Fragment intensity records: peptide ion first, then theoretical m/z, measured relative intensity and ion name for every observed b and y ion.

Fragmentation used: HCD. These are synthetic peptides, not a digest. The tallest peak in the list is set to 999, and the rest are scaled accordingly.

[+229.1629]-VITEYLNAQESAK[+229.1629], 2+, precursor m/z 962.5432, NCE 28
(329.239 | 999) b1
(376.276 | 709) y1
(442.323 | 779) b2
(447.313 | 300) y2
(534.345 | 480) y3
(543.370 | 300) b3
(663.387 | 310) y4
(672.413 | 729) b4
(791.446 | 370) y5
(835.476 | 559) b5
(862.483 | 380) y6
(948.560 | 689) b6
(976.526 | 699) y7
(1062.603 | 280) b7
(1089.610 | 490) y8
(1133.640 | 190) b8
(1252.673 | 549) y9
(1261.699 | 170) b9
(1381.716 | 200) y10
(1390.742 | 280) b10
(1482.764 | 579) y11
(1548.811 | 100) b12
(1595.848 | 370) y12

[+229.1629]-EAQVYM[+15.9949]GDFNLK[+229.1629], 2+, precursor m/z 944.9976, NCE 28
(359.213 | 669) b1
(376.276 | 779) y1
(430.250 | 480) b2
(489.360 | 290) y2
(558.308 | 939) b3
(603.403 | 210) y3
(657.377 | 999) b4
(750.471 | 849) y4
(765.895 | 20) y11^2
(820.440 | 460) b5
(865.498 | 80) y5
(922.520 | 460) y6
(967.476 | 130) b6
(1024.497 | 30) b7
(1069.555 | 110) y7
(1139.524 | 220) b8
(1232.618 | 190) y8
(1286.592 | 30) b9
(1331.687 | 80) y9
(1400.635 | 60) b10
(1459.745 | 30) y10
(1530.782 | 40) y11

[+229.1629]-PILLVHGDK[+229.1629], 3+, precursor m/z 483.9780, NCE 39
(343.195 | 769) y4^2
(376.276 | 400) y1
(392.729 | 30) y5^2
(440.307 | 310) b2
(451.805 | 30) b6^2
(480.316 | 10) b7^2
(491.303 | 170) y2
(505.813 | 10) y7^2
(537.829 | 20) b8^2
(548.324 | 999) y3
(553.391 | 839) b3
(666.475 | 759) b4
(685.383 | 290) y4
(765.544 | 270) b5
(784.451 | 50) y5
(897.536 | 10) y6

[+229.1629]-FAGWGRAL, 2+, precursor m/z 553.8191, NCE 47
(132.102 | 330) y1
(203.139 | 240) y2
(359.240 | 110) y3
(377.239 | 659) b1
(416.262 | 140) y4
(448.276 | 569) b2
(452.753 | 110) b6^2
(505.297 | 999) b3
(602.341 | 70) y5
(659.362 | 100) y6
(691.377 | 260) b4
(730.399 | 210) y7
(748.398 | 300) b5

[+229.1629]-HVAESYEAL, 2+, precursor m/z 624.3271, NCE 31
(132.102 | 90) y1
(203.139 | 170) y2
(333.692 | 220) b4^2
(377.208 | 559) b5^2
(458.740 | 230) b6^2
(466.298 | 130) b2
(523.261 | 999) b7^2
(537.335 | 90) b3
(558.780 | 310) b8^2
(666.377 | 210) b4
(753.409 | 250) b5
(782.357 | 80) y7
(916.473 | 110) b6
(1045.515 | 170) b7